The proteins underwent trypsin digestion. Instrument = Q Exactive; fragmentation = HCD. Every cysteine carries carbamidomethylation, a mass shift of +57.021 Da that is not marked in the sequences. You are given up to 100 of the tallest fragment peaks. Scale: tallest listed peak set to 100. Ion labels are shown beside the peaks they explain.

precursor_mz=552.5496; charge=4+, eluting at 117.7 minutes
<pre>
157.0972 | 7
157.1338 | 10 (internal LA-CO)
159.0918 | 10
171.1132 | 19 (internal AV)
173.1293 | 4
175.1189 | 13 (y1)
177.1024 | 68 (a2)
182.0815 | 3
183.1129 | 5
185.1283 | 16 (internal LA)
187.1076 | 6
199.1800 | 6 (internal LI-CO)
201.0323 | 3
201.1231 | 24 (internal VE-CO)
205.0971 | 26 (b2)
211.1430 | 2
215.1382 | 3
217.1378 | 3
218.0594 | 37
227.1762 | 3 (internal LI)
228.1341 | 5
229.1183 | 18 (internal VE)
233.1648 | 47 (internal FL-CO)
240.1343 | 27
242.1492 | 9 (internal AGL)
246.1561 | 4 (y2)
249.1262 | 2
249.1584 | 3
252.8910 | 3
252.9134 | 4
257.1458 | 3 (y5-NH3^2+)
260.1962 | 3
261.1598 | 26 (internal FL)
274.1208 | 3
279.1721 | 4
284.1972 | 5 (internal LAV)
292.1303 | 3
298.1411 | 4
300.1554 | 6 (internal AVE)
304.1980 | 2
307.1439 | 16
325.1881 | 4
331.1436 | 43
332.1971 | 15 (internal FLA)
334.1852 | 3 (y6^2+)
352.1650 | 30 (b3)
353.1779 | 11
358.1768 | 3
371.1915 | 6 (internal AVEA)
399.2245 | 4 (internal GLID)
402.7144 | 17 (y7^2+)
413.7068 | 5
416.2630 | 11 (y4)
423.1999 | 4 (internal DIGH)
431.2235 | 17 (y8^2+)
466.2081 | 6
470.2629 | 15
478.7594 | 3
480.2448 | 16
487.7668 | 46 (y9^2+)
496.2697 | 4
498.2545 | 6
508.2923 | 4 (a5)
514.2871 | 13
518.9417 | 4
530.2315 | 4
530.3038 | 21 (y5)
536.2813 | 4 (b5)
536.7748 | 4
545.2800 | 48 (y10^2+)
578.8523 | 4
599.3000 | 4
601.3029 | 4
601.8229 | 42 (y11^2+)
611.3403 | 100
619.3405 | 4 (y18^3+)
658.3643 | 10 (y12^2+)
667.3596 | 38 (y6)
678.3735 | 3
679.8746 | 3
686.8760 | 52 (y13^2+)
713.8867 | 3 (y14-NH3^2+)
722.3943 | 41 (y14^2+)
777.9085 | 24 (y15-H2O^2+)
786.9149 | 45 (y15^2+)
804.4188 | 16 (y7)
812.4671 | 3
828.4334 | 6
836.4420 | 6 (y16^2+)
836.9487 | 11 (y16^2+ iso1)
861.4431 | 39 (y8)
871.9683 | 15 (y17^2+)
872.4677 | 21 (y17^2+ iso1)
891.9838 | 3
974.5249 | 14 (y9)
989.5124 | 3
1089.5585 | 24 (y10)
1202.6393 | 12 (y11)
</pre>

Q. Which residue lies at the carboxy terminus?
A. Arginine, i.e. R.

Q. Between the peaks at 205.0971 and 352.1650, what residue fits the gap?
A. Spacing 147.0679 -> phenylalanine (F), residue mass 147.0684.

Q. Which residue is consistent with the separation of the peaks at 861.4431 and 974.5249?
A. With a residue mass of 113.0841, leucine or isoleucine (L/I) matches the gap of 113.0818.

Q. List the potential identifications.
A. GFFLAVEAGLIDIGHHNGIAR
Match confidence: near certain

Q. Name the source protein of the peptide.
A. alkaline phosphatase (NEMVEDRAFT_v1g162264, A7RSL3), residues 334 to 354.

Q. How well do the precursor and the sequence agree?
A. theoretical_mz=552.5485; error=+2.1 ppm.

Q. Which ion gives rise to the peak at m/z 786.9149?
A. m/z 786.9149 is due to y15^2+, that is, the last 15 residues (EAGLIDIGHHNGIAR), charge 2+.

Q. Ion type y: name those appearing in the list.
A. y1, y2, y4, y5, y6, y7, y8, y9, y10, y11, y12, y13, y14, y15, y16, y17 and y18.